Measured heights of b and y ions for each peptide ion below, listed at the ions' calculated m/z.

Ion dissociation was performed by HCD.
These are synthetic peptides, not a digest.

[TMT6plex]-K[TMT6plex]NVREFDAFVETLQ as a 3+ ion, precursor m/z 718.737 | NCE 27
147.076	100	y1
260.160	48	y2
361.208	11	y3
490.251	6	y4
543.345	2	b5 2+
674.393	25	b7 2+
709.911	8	b8 2+
783.446	30	b9 2+
832.980	40	b10 2+
897.501	75	b11 2+
948.025	92	b12 2+
1004.567	48	b13 2+

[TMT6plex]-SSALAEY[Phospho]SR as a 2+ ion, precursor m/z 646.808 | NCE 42
175.119	100	y1
262.151	17	y2
317.202	35	b1
404.234	34	b2
475.271	82	b3
505.181	38	y3
588.355	84	b4
634.223	10	y4
659.393	64	b5
705.260	25	y5
788.435	56	b6
818.344	18	y6
889.382	14	y7
976.414	15	y8
1031.465	7	b7

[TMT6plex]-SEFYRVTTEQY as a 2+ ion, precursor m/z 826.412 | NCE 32
182.081	14	y1
310.140	8	y2
317.202	16	b1
446.245	26	b2
456.742	21	b5 2+
506.277	5	b6 2+
556.801	9	b7 2+
593.313	46	b3
607.324	10	b8 2+
671.846	79	b9 2+
735.875	100	b10 2+
756.377	24	b4
896.447	19	y7
912.478	7	b5
1059.510	12	y8
1112.594	7	b7
1206.579	27	y9
1213.641	7	b8
1335.622	21	y10
1342.684	17	b9

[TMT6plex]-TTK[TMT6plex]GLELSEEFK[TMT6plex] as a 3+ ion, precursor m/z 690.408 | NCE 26
544.839	100	b6 2+
601.381	50	b7 2+
709.419	50	b9 2+
773.940	100	b10 2+
868.461	50	y5

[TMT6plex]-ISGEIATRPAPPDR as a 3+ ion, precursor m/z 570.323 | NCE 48
175.119	100	y1
242.629	4	y4 2+
290.146	3	y2
343.254	19	b1
387.199	13	y3
430.286	10	b2
455.249	1	y8 2+
484.251	21	y4
487.308	17	b3
529.314	3	b8 2+
547.309	1	y10 2+
555.289	6	y5
577.840	3	b9 2+
613.359	5	b10 2+
616.350	56	b4
652.341	23	y6
729.434	11	b5
800.472	5	b6
901.519	2	b7

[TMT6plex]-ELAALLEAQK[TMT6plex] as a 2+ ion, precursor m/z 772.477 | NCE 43
359.213	99	b1
376.276	45	y1
472.297	62	b2
504.334	24	y2
543.334	86	b3
575.371	40	y3
614.371	100	b4
704.414	24	y4
727.455	58	b5
817.498	21	y5
840.539	22	b6
930.582	13	y6
969.582	21	b7
1001.619	10	y7
1040.619	7	b8
1072.656	8	y8
1168.677	3	b9
1185.740	4	y9

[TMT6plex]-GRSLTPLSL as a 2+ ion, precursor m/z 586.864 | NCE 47
132.102	100	y1
219.134	83	y2
287.192	27	b1
322.208	24	b4 2+
372.732	61	b5 2+
421.258	41	b6 2+
429.271	17	y4
443.293	37	b2
477.800	27	b7 2+
521.316	10	b8 2+
530.318	68	y5
643.403	29	y6
744.457	22	b5
841.509	12	b6
886.536	7	y8

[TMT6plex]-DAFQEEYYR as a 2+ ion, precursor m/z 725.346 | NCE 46
175.119	91	y1
338.182	15	y2
345.197	99	b1
416.234	100	b2
501.246	26	y3
563.303	86	b3
630.288	16	y4
691.361	61	b4
759.331	5	y5
820.404	37	b5
887.389	2	y6
949.446	16	b6
1034.458	3	y7
1105.495	18	y8

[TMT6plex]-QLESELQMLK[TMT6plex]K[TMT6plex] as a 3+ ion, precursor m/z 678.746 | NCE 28
358.229	76	b1
367.270	10	y2 2+
376.276	100	y1
423.812	19	y3 2+
471.313	29	b2
489.333	19	y4 2+
553.362	24	y5 2+
600.355	43	b3
609.904	43	y6 2+
674.425	14	y7 2+
687.387	19	b4
717.941	38	y8 2+
733.534	29	y2
782.463	38	y9 2+
816.430	71	b5
829.981	24	b10 2+
839.005	81	y10 2+
846.618	24	y3
929.514	38	b6
977.658	29	y4
1057.573	33	b7
1105.717	19	y5
1188.613	14	b8
1218.801	10	y6
1301.697	14	b9
1434.875	5	y8
1563.918	5	y9

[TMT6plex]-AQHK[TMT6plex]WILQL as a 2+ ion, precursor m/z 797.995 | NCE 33
260.160	3	y2
301.207	10	b1
429.266	12	b2
462.295	25	b4 2+
555.335	61	b5 2+
566.325	7	b3
611.877	100	b6 2+
668.419	79	b7 2+
732.448	74	b8 2+
923.583	6	b4
1029.666	9	y6
1166.725	6	y7
1222.746	3	b6

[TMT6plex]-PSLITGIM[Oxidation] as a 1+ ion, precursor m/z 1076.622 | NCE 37
166.053	3	y1
414.255	11	b2
527.339	100	b3
640.423	66	b4
741.471	4	b5
798.492	5	b6
911.576	10	b7

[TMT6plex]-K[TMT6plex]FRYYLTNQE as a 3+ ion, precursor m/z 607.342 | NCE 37
148.060	33	y1
276.119	7	y2
294.218	12	b1 2+
367.752	7	b2 2+
445.802	28	b3 2+
527.334	14	b4 2+
608.866	63	b5 2+
665.408	43	b6 2+
715.932	56	b7 2+
772.953	100	b8 2+
836.982	5	b9 2+

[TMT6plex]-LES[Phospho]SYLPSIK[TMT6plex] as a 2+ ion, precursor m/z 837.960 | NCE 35
343.254	26	b1
376.276	50	y1
472.297	28	b2
489.360	12	y2
576.392	6	y3
673.445	100	y4
786.529	17	y5
889.391	6	b5
949.592	5	y6
1002.475	8	b6
1036.624	10	y7

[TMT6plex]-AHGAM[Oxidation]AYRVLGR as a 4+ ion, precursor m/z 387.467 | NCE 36
175.119	18	y1
219.637	100	b2 2+
232.140	14	y2
248.147	42	b3 2+
283.666	17	b4 2+
300.701	4	y5 2+
301.207	64	b1
345.224	18	y3
357.184	9	b5 2+
382.232	11	y6 2+
392.702	3	b6 2+
417.751	43	y7 2+
438.266	12	b2
444.293	24	y4
491.269	4	y8 2+
495.288	25	b3
555.298	2	y10 2+
566.325	7	b4